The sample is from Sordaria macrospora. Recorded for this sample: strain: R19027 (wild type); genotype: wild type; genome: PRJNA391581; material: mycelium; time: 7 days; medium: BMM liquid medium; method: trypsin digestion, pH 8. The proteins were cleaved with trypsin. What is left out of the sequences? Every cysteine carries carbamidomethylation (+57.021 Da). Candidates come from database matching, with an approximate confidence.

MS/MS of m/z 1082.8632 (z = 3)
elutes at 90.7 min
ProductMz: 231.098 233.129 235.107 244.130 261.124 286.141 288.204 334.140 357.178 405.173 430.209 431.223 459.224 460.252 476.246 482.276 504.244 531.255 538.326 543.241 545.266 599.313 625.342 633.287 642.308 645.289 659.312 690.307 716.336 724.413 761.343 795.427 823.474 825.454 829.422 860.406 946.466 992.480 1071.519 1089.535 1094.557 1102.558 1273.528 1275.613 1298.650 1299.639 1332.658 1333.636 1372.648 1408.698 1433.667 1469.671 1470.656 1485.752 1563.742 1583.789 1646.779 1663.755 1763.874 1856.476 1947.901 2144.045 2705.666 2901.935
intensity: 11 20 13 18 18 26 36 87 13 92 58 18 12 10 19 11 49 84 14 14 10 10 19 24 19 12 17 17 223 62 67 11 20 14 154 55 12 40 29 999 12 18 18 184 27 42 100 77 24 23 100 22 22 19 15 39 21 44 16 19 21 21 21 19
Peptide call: AFDAVEGAVGGKPVWVTETGWPYIGQTWD[Dehydrated]K 0.90
Chemical formula: C153H216N36O43
Precursor mass error: -4.4 ppm
Bond coverage: 21 of 29
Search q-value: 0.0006
Protein match: Glucan 1,3-beta-glucosidase (SMACR_08936, A0A8S8ZNZ9)
Organism: Sordaria macrospora
Measured neutral mass: 3245.568 Da
Order not fixed by the main ion series: A1-D3, G10-K12, P13-V14, W15-V16, T17-E18, D29-K30
Explained peaks: 244.13: y2, 430.21: y3, 531.26: y4, 659.31: y5, 716.34: y6, 829.42: y7, 992.48: y8, 1089.54: y9, 545.27: y9^2, 1275.61: y10, 1332.66: y11, 1433.67: y12, 1663.76: y14, 334.14: b3, 405.17: b4, 504.24: b5, 633.29: b6, 690.31: b7, 761.34: b8, 860.41: b9, 1102.56: b12, 1298.65: b14, 1071.52: y9-18, 476.25: a5, 231.10: internal TE, 233.13: internal PY-28, 261.12: internal PY, 286.14: internal DAV, 357.18: internal AVEG, 482.28: internal PVWV